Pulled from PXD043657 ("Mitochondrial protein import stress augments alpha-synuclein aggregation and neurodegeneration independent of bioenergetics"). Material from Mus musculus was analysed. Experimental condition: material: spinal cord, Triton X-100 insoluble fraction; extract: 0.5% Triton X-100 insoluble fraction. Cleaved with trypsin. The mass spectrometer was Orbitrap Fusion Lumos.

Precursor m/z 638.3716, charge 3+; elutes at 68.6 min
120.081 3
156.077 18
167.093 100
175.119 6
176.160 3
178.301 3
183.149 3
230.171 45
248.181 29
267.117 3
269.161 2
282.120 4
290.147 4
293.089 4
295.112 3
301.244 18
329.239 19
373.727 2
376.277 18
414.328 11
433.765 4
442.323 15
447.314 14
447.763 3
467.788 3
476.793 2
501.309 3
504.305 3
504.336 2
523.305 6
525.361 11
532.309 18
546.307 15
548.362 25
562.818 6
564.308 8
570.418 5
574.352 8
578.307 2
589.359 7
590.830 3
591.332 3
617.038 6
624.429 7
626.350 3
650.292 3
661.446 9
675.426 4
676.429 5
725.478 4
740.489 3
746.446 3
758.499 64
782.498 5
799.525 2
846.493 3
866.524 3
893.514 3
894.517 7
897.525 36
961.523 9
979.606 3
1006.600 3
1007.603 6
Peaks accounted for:
y1 376.277
y2 447.314
y3 548.362
y4 661.446
y5 758.499
y6++ 476.793
y8++ 562.818
b1 329.239
b2 442.323
b3 589.359
b6 846.493
b7 961.523
b8++ 578.307
y5-H2O 740.489
y6-H2O++ 467.788
b3-CH4SO 525.361
b4-CH4SO 624.429
b5-CH4SO 725.478
b6-CH4SO 782.498
b7-CH4SO 897.525
a1 301.244
a2 414.328
precursor-CH4SO+++ 617.038
tag ion 230.171
Call: [TMT6plex]-VIM[Oxidation]VTGDH[Carbamidomethyl]PITAK[TMT6plex]
Probability: 90%
Modifications: a TMT 6/10/11-plex tag on the N-terminus, oxidation on M3, carbamidomethylation on H8 and a TMT 6/10/11-plex tag on K13 | Formula: C79[13C]8H147N19[15N]2O24S | Calculated monoisotopic mass: 1912.0858 Da | Matched intensity: 52% | Backbone bonds with an ion: 11 of 12 | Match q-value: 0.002